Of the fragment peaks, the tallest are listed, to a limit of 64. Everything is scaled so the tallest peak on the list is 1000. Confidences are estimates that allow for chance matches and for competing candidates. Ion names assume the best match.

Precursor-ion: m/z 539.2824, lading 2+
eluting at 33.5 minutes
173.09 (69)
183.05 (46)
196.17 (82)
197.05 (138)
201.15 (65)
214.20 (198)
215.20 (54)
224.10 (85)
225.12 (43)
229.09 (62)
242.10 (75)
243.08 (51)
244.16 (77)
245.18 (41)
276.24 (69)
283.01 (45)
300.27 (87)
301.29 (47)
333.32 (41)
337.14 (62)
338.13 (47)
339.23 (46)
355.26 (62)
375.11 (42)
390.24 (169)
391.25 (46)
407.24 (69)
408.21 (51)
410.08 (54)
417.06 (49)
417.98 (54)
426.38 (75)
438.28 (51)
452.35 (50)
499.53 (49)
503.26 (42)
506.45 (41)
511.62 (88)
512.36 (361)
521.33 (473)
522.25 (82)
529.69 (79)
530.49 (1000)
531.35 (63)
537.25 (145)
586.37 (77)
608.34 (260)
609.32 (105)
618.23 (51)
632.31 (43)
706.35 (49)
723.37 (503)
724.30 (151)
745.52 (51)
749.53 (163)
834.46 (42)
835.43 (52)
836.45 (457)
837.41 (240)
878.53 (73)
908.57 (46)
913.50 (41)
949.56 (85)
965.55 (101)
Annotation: 530.49 prec-H2O^2 | 723.37 y7 | 836.45 y8 | 608.34 y6 | 837.41 y8 isotope | 214.20 a2 | 390.24 y4 | 724.30 y7 isotope | 537.25 y5 | 609.32 y6 isotope | 949.56 y9 | 224.10 b2-H2O | 242.10 b2 | 276.24 y2 | 355.26 b3 | 745.52 b7 | 452.35 b4-H2O | 706.35 y7-NH3 | 391.25 y4 isotope | 333.32 y3 | 913.50 b9-H2O
Ranked matches:
  QLLDAFGGEK: 99%
PTMs: none; Chemical formula: C48H76N12O16; Calculated monoisotopic mass: 1076.5502 Da; Error: +0.0 ppm; Share of listed intensity explained: 53%; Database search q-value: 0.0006; Precursor neutral mass: 1076.550 Da; Residues the ladder does not order: E9-K10

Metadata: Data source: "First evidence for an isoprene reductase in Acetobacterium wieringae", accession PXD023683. Experimental condition: organism: enrichment culture (Acetobacterium wieringae and Comamonas sp.); material: cells; medium: H2/bicarbonate minimal medium; treatment: isoprene; time: 10 days. enzyme=trypsin. Instrument: Orbitrap Fusion Lumos; fragmentation: HCD. Fragments were measured at unit resolution, so match them within 0.5 m/z.